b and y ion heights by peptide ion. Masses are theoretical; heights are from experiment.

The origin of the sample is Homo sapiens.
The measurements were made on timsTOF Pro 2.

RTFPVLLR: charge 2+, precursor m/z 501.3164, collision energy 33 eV
288.203 (I=692) "y2", 405.224 (I=819) "b3", 500.355 (I=794) "y4", 502.277 (I=495) "b4", 597.408 (I=299) "y5",
601.346 (I=999) "b5", 714.430 (I=999) "b6", 744.477 (I=376) "y6", 827.514 (I=470) "b7", 845.524 (I=410) "y7"

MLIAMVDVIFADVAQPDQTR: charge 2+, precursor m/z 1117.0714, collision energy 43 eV
404.225 (I=999) "y3", 429.253 (I=368) "b4", 560.294 (I=368) "b5", 616.305 (I=868) "y5", 659.362 (I=565) "b6",
744.363 (I=776) "y6", 774.389 (I=605) "b7", 815.401 (I=657) "y7", 873.457 (I=605) "b8", 914.469 (I=894) "y8",
986.541 (I=986) "b9", 1029.496 (I=368) "y9", 1100.533 (I=657) "y10", 1133.610 (I=263) "b10", 1204.647 (I=552) "b11",
1247.601 (I=657) "y11", 1319.674 (I=579) "b12", 1360.686 (I=789) "y12", 1418.742 (I=434) "b13", 1489.779 (I=841) "b14"

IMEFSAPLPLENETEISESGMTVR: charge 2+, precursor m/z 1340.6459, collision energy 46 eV
374.174 (I=999) "b3", 521.243 (I=725) "b4", 563.297 (I=666) "y5", 608.275 (I=666) "b5", 679.312 (I=416) "b6",
776.365 (I=606) "b7", 866.404 (I=440) "y8", 889.449 (I=642) "b8", 1099.586 (I=250) "b10", 1209.578 (I=666) "y11",
1228.628 (I=488) "b11", 1342.671 (I=725) "b12"

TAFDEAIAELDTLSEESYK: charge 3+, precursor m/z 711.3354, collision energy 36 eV
310.176 (I=366) "y2", 320.160 (I=304) "b3", 397.208 (I=506) "y3", 435.187 (I=274) "b4", 526.251 (I=999) "y4",
536.246 (I=794) "y9 2+", 564.230 (I=284) "b5", 592.788 (I=185) "y10 2+", 635.267 (I=527) "b6", 655.293 (I=274) "y5",
657.309 (I=178) "y11 2+", 742.325 (I=855) "y6", 748.351 (I=356) "b7", 749.370 (I=198) "y13 2+", 819.388 (I=671) "b8",
855.409 (I=831) "y7", 948.431 (I=390) "b9", 956.457 (I=236) "y8", 1061.515 (I=123) "b10", 1071.484 (I=500) "y9",
1176.542 (I=233) "b11", 1184.568 (I=178) "y10", 1277.590 (I=229) "b12", 1313.611 (I=34) "y11", 1384.648 (I=34) "y12"

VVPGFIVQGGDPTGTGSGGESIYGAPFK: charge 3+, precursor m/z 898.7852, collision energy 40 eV
391.234 (I=662) "y3", 500.287 (I=867) "b5", 519.293 (I=927) "y5", 606.798 (I=650) "y12 2+", 613.371 (I=638) "b6",
635.309 (I=987) "y13 2+", 682.356 (I=782) "y6", 712.439 (I=975) "b7", 795.440 (I=457) "y7", 813.394 (I=903) "y17 2+",
840.498 (I=614) "b8", 882.472 (I=662) "y8", 897.519 (I=554) "b9", 899.418 (I=301) "y19 2+", 927.929 (I=999) "y20 2+",
954.541 (I=289) "b10", 1011.515 (I=999) "y9", 1068.536 (I=433) "y10", 1069.568 (I=626) "b11", 1125.557 (I=409) "y11",
1212.589 (I=470) "y12", 1248.606 (I=120) "y26 2+", 1267.668 (I=445) "b13", 1269.611 (I=638) "y13", 1324.690 (I=132) "b14",
1370.659 (I=409) "y14", 1425.737 (I=770) "b15"

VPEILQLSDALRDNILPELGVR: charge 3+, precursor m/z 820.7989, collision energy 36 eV
439.255 (I=999) "b4", 670.388 (I=260) "y6", 680.398 (I=114) "b6", 733.428 (I=864) "y13 2+", 783.472 (I=562) "y7",
834.457 (I=718) "y15 2+", 880.514 (I=364) "b8", 890.999 (I=833) "y16 2+", 955.029 (I=801) "y17 2+", 1011.571 (I=645) "y18 2+",
1068.113 (I=593) "y19 2+", 1132.634 (I=291) "y20 2+"

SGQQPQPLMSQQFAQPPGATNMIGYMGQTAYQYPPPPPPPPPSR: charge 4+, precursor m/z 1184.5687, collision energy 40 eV
401.178 (I=391) "b4", 422.737 (I=497) "y8 2+", 456.257 (I=402) "y4", 471.264 (I=693) "y9 2+", 519.790 (I=529) "y10 2+",
553.309 (I=338) "y5", 568.317 (I=999) "y11 2+", 626.289 (I=386) "b6", 649.848 (I=328) "y12 2+", 747.415 (I=106) "y7",
844.468 (I=338) "y8", 945.481 (I=312) "y17 2+", 967.467 (I=360) "b9", 1038.573 (I=375) "y10", 1135.626 (I=370) "y11",
1298.689 (I=132) "y12", 1491.718 (I=285) "y28 2+", 1540.244 (I=122) "y29 2+", 1656.780 (I=238) "b15"

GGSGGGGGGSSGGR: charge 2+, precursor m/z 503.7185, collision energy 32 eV
289.162 (I=462) "y3", 316.125 (I=627) "b5", 376.194 (I=669) "y4", 487.190 (I=784) "b8", 520.247 (I=454) "y6",
577.269 (I=999) "y7", 634.290 (I=644) "y8", 691.312 (I=479) "y9", 748.333 (I=182) "y10", 805.355 (I=495) "y11",
892.387 (I=206) "y12"

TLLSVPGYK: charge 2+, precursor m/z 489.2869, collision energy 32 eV
367.198 (I=561) "y3", 464.250 (I=999) "y4", 563.319 (I=284) "y5", 650.351 (I=387) "y6", 763.435 (I=328) "y7"

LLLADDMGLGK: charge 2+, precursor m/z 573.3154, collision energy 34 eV
227.175 (I=535) "b2", 374.240 (I=901) "y4", 505.280 (I=901) "y5", 620.307 (I=500) "y6", 735.334 (I=571) "y7",
806.371 (I=999) "y8", 919.455 (I=446) "y9", 1032.539 (I=633) "y10"

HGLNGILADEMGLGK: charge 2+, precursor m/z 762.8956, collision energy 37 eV
308.172 (I=956) "b3", 317.218 (I=706) "y3", 374.240 (I=577) "y4", 422.215 (I=560) "b4", 479.236 (I=448) "b5",
505.280 (I=542) "y5", 592.320 (I=999) "b6", 634.323 (I=655) "y6", 705.404 (I=172) "b7", 749.350 (I=542) "y7",
776.441 (I=388) "b8", 820.387 (I=422) "y8", 891.468 (I=612) "b9", 933.471 (I=560) "y9", 1103.577 (I=362) "y11",
1151.551 (I=474) "b11", 1208.573 (I=344) "b12", 1378.678 (I=103) "b14"